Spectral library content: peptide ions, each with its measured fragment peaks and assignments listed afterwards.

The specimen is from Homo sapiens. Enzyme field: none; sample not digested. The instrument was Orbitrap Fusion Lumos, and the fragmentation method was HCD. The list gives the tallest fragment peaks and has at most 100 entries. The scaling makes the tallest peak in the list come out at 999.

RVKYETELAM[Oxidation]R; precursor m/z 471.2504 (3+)
129.1024 212
136.0759 488 immonium Y
157.1085 29 y1-18
175.1192 143 y1
185.0922 55
195.1130 83
197.1285 37
203.1029 86 int. ET-28
213.0873 64 int. ET-18
215.1392 69
225.6450 35
228.1820 53 a2
231.0978 124 int. ET
248.1559 65
253.6416 42 y4^2+
256.1770 145 b2
258.1563 93 y2-64
260.1739 175
265.1186 62 int. YE-28
265.1660 226 b4-18^2+
273.2036 112
274.1713 120 b4^2+
293.1133 70 int. YE
301.6925 38
310.6978 42
315.6902 48
322.1545 82 y2
324.6953 165
329.1934 457 y3-64
329.6873 49 b5-18^2+
338.6927 183 b5^2+
366.2139 50
366.7065 52
371.2057 35
375.2196 125
380.2112 197 b6-18^2+
384.2721 268 b3
389.2166 145 b6^2+
393.1917 455 y3
421.7304 33
422.2228 37
426.2476 39
427.7406 69
430.7356 47
431.7258 31
435.2426 40
435.7282 56
437.9109 87
439.7408 118
442.2776 662 y4-64
443.9144 470
444.7330 129 b7-18^2+
449.9179 999 p-64^3+
450.2827 65
453.7381 155 b7^2+
459.2444 42
465.2471 299 p-18^3+
467.3096 63
487.2783 41
495.3043 315
496.2763 97
501.2746 41 b8-18^2+
506.2761 530 y4
510.2801 68 b8^2+
513.3148 43
519.3406 73 a4
523.6342 32
529.3257 43 b4-18
529.6381 57
536.7936 28 b9-18^2+
547.3358 123 b4
553.3093 84
571.3206 451 y5-64
593.8398 37
599.3444 52
605.3482 64
617.3078 50 y5-18
630.3747 49
635.3189 331 y5
648.3840 114 a5
654.3577 50
658.3683 103 b5-18
672.3687 521 y6-64
676.3785 346 b5
718.3575 41 y6-18
726.3801 56
736.3667 321 y6
749.4330 30 a6
759.4164 70 b6-18
777.4279 61 b6
783.4001 55
787.4109 36
801.4111 108 y7-64
805.4229 30
813.4111 38
846.4697 32
865.4098 73 y7
878.4750 31 a7
906.4697 159 b7
964.4739 34 y8-64
Conf.: 99%

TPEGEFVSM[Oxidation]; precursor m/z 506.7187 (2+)
110.0714 73
115.0866 21
120.0809 141 immonium F
123.1167 23
127.0865 24
129.1023 156
132.1020 52
136.0758 81
143.0814 25
143.1179 24
149.0269 55
153.0658 44
154.0497 28
155.0817 43
159.0765 33 int. EG-28
166.0533 791 y1
171.0765 208
171.1127 95 a2
173.1285 24
175.1188 24
183.1128 21
186.1236 22
187.0714 30 int. EG
189.0869 321 y2-64
189.1237 27
199.1078 114 b2
201.1235 26
202.1072 57
217.0642 33
226.1189 24
227.1027 101 int. PE
235.0746 193 y2-18
245.1498 34
253.0852 999 y2
263.1066 28
279.1367 40
284.1239 83 int. PEG
284.1857 25
284.6833 40
298.1038 23 int. EGE-18
299.1812 24
301.1516 22
316.1139 26 int. EGE
328.1501 56 b3
334.1405 75 y3-18
336.2574 24
358.1428 56
367.1619 22 b4-18
384.7365 58
385.1713 81 b4
395.1567 33
406.2571 49
413.1667 237 int. PEGE
415.1898 140
417.1783 22
433.2078 28 int. GEFV
445.1730 35
447.1883 70
449.7840 63
463.1852 22 int. EGEF
465.7125 52
478.1953 24
485.2868 24
486.2203 43 a5
489.2497 40
496.2040 80 b5-18
497.3217 46
497.8159 45
514.2144 257 b5
532.2406 51
537.9722 26
560.2354 91 int. PEGEF
566.2111 28
568.2625 30
596.3523 69
599.3397 29
616.2645 30
631.3112 63
633.2875 145 a6
643.2722 198 b6-18
650.3744 29
659.3032 101 int. PEGEFV
661.2833 340 b6
678.3566 24
685.3909 39
715.3323 40
725.2817 78
728.4364 34
732.3587 111 a7
742.3406 126 b7-18
760.3514 116 b7
764.4561 35
768.3254 47
784.4559 35
797.4681 35
812.4300 22
824.3524 48
829.3701 76 b8-18
847.3824 32 b8
853.4188 21
Conf.: 99%